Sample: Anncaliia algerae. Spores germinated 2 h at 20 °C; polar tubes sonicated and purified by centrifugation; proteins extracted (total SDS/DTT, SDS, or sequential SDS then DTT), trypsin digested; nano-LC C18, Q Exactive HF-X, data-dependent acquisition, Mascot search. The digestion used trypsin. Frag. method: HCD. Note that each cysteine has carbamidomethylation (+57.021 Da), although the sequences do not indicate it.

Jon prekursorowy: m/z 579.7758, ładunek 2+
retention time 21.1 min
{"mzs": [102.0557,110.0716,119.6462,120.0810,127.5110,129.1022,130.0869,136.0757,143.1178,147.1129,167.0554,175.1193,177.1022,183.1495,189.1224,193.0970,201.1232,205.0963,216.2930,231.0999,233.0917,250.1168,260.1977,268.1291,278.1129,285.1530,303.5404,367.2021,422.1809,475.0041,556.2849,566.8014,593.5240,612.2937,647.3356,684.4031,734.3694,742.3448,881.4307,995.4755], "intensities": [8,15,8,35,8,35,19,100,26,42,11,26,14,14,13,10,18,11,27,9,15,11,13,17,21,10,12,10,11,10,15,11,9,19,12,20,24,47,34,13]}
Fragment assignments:
| m/z | ion |
|---|---|
| 175.1193 | y1 +R |
| 647.3356 | y5 |
| 734.3694 | y6 +S |
| 881.4307 | y7 +F |
| 995.4755 | y8 +N |
| 278.1129 | b2 +YN |
| 250.1168 | a2 |
| 102.0557 | E immonium |
| 120.0810 | F immonium |
| 136.0757 | Y immonium |
Assignment: YNFSEETLR [firm]
PTMs: none; Chemical formula: C51H75N13O18; Monoisotopic mass: 1157.5353 Da; Precursor mass error: +1.5 ppm; Explained intensity: 36%; Protein: Calponin-homology (CH) domain-containing protein (H312_01769, A0A059F137); Protein positions: 125-133; Observed mass: 1157.537 Da; Residues whose order the peaks leave open: E5-L8